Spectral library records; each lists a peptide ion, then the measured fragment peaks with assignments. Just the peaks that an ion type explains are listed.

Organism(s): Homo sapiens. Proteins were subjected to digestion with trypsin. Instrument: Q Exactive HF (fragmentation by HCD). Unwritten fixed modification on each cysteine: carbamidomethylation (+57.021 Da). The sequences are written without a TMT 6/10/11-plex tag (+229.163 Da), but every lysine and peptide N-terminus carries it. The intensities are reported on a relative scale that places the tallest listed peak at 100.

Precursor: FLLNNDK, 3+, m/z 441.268
  120.0810:11 (imm(F))
  230.1702:100 (intact tag)
  349.2434:26 (a1)
  376.2755:67 (y1)
  377.2384:91 (b1)
  462.3275:19 (a2)
  490.3225:72 (b2)
  491.3025:14 (y2)
  588.3193:6 (y3-17)
  603.4067:12 (b3)
  605.3460:6 (y3)
  702.3601:5 (y4-17)
  717.4491:7 (b4)
Confidence: 99%